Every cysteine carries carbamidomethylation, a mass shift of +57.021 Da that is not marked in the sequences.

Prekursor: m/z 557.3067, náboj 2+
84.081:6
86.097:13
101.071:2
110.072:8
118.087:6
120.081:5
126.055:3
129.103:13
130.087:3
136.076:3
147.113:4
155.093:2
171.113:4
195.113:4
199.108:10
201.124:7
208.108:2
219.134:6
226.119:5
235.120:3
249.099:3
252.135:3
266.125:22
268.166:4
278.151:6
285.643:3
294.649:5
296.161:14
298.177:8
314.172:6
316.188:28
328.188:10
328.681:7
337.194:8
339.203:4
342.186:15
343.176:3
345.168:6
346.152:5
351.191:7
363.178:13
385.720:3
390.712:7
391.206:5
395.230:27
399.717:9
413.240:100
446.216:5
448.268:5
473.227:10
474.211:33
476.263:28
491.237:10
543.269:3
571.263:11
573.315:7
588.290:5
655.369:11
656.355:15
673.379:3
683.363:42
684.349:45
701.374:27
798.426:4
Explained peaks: 84.081 (imm K-NH3), 86.097 (imm L/I), 120.081 (imm F), 129.103 (y1-H2O), 130.087 (y1-NH3), 136.076 (imm Y), 147.113 (y1), 195.113 (b2-H2O), 278.151 (y2), 294.649 (y4++), 351.191 (y5++), 395.230 (b4-H2O), 413.240 (b4), 571.263 (y4-NH3), 588.290 (y4), 655.369 (b6-H2O), 673.379 (b6), 684.349 (y5-NH3), 701.374 (y5)
Best candidate: (ac)-IGISIFYMK (confidence 0.98)
Elemental formula: C54H84N10O13S | Error: +4.3 ppm | Intensity explained: 42% | Cleavages seen: 5 of 8 | Measured neutral mass: 1112.599 Da | Residues the ladder does not order: I1-S4

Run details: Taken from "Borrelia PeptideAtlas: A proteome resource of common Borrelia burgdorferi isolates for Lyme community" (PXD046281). The sample was prepared from Borreliella burgdorferi. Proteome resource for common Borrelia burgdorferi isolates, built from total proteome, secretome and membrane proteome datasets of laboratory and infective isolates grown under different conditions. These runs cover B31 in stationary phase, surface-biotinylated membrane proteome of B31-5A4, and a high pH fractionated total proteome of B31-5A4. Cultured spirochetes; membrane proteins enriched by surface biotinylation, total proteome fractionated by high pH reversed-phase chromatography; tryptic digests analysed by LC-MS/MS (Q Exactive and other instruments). Sample conditions: run type: fraction series; strain: B31-5A4; extract: total proteome, high pH reversed-phase fractionation; fraction: fraction 14.